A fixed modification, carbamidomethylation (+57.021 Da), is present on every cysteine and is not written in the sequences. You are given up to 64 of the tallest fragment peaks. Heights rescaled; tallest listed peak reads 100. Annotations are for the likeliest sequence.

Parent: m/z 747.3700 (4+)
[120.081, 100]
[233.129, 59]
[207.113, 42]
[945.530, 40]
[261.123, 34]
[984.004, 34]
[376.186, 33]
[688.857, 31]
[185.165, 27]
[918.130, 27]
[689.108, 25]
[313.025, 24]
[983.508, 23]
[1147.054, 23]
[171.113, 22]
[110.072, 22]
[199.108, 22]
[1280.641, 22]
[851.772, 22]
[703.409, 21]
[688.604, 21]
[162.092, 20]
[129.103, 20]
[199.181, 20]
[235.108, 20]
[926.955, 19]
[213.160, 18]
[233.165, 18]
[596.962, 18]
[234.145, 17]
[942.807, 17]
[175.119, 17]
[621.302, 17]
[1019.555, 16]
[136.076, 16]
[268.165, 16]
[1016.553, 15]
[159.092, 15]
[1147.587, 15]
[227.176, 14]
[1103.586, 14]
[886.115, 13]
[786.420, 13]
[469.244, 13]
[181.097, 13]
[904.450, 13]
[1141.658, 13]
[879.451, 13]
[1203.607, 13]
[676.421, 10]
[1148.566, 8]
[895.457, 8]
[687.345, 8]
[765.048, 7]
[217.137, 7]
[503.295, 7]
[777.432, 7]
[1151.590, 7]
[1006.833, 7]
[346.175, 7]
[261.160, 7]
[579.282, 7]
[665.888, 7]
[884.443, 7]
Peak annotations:
234.145  y2
777.432  y6
945.530  y8
1016.553  y9
1103.586  y10
926.955  y17^2+
983.508  y18^2+
1147.587  y21^2+
918.130  y25^3+
235.108  b2
129.103  y1-H2O
1203.607  b11-H2O
207.113  a2
346.175  int PTF
376.186  int FIN(deam)
110.072  immonium H
120.081  immonium F
159.092  immonium W
984.004  y18^2+ M+1
Proposed peptide: FSPTFIN(deam)NVISHTGTEHSAPAWMLLSK
Confidence: low
Other candidates: FSPTFINN(deam)VISHTGTEHSAPAWMLLSK, very low; FSPTFINNVISHTGTEHSAPAWMLLSK picked at isotope +1, very low

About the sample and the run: This one is from Homo sapiens. enzyme=trypsin. These are HCD spectra.